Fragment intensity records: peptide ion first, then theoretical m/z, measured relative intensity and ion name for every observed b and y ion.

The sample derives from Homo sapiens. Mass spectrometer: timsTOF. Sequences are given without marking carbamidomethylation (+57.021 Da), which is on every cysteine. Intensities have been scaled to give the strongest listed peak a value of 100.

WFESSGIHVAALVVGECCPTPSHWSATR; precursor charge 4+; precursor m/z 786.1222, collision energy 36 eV
522.251,"100" b9++
823.346,"93" y14++
1042.506,"93" y9
922.414,"89" y16++
620.315,"83" y5
550.230,"82" b4
794.835,"76" y13++
472.717,"73" b8++
593.288,"72" b11++
1298.653,"67" b12
570.283,"66" y10++
807.367,"58" b7
1049.994,"57" y19++
1299.590,"57" y11
1099.528,"56" y20++
699.364,"55" b13++
334.155,"46" b2
1050.488,"46" b19++
941.459,"44" y8
471.233,"42" y8++
1139.559,"42" y10
463.198,"41" b3
730.314,"39" y12++
649.830,"39" b12++
1014.475,"34" y18++
872.880,"20" y15++
757.374,"19" y6
434.236,"17" y4
1397.721,"17" b13

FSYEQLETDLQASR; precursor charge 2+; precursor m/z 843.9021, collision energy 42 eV
333.188,"100" y3
768.356,"83" b6
919.448,"81" y8
689.358,"74" y6
574.331,"73" y5
527.214,"70" b4
790.405,"59" y7
1289.633,"58" y11
461.247,"55" y4
655.272,"55" b5
1032.532,"53" y9
897.399,"52" b7
1160.591,"44" y10
398.171,"12" b3
998.447,"10" b8

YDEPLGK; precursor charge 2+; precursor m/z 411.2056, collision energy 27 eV
414.271,"100" y4
658.341,"72" y6
317.218,"24" y3
279.098,"20" b2
618.277,"18" b5
543.314,"12" y5

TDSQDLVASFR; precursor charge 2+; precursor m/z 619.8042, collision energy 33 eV
579.325,"100" y5
480.257,"90" y4
807.436,"52" y7
409.219,"43" y3
1137.553,"35" y10
692.409,"27" y6
935.495,"24" y8
759.352,"24" b7
660.284,"21" b6
547.199,"21" b5
830.389,"17" b8
432.173,"15" b4
304.114,"15" b3
1022.527,"13" y9
322.187,"7" y2
217.082,"2" b2

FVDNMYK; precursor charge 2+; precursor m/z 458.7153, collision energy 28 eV
670.286,"100" y5
310.176,"95" y2
769.355,"52" y6
607.254,"48" b5
247.144,"37" b2
362.171,"36" b3
441.217,"33" y3
555.260,"24" y4

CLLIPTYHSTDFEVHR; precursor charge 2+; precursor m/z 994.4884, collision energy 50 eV
387.206,"100" b3
687.357,"74" y5
1127.523,"68" y9
274.122,"64" b2
1488.687,"60" y12
802.384,"57" y6
861.454,"27" b7

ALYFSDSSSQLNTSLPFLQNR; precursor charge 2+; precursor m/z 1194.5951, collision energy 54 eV
871.383,"100" b8
774.426,"68" y6
1086.474,"62" b10
530.305,"45" y4
348.192,"40" b3
417.220,"37" y3
697.319,"37" b6
974.542,"34" y8
1189.632,"32" y10
784.351,"24" b7
1414.649,"24" b13
582.292,"23" b5
887.510,"18" y7
1302.716,"18" y11

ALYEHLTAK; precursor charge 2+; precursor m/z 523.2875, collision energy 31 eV
698.383,"100" y6
861.446,"71" y7
569.341,"66" y5
614.293,"34" b5
319.198,"27" y3
348.192,"25" b3
432.282,"24" y4
218.150,"20" y2
477.234,"16" b4
185.128,"15" b2
974.531,"15" y8
828.425,"10" b7
727.377,"9" b6
899.462,"8" b8

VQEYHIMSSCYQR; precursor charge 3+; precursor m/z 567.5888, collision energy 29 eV
591.263,"100" y9++
672.795,"56" y10++
801.345,"56" y12++
329.153,"53" b5++
1044.460,"47" y8
988.456,"44" b8
800.336,"41" y6
737.316,"39" y11++
657.299,"36" b5
931.376,"34" y7
626.271,"32" y4
713.304,"30" y5
1181.519,"26" y9
451.215,"7" b7++

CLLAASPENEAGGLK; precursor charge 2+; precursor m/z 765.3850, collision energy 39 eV
458.243,"100" b4
713.365,"95" b7
688.362,"93" y7
274.122,"91" b2
387.206,"83" b3
445.277,"63" y5
914.458,"63" y9
529.280,"45" b5
616.312,"45" b6
1001.490,"43" y10
1143.564,"43" y12
817.405,"43" y8
1072.527,"43" y11
317.218,"37" y3
956.451,"37" b9
1085.493,"30" b10
1256.648,"28" y13
574.320,"8" y6

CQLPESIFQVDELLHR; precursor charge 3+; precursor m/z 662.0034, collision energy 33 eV
578.809,"100" y9++
791.915,"92" y13++
402.181,"89" b3
289.096,"86" b2
499.233,"76" b4
782.416,"67" y6
667.389,"60" y5
425.262,"54" y3
678.867,"50" y11++
881.484,"50" y7
743.388,"48" y12++
828.392,"48" b7
538.346,"35" y4
628.276,"34" b5
1156.611,"24" y9
1009.543,"22" y8
1356.727,"21" y11

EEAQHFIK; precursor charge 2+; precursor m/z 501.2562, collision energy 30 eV
743.420,"100" y6
672.383,"61" y5
872.462,"61" y7
407.265,"48" y3
742.315,"47" b6
855.400,"43" b7
544.324,"39" y4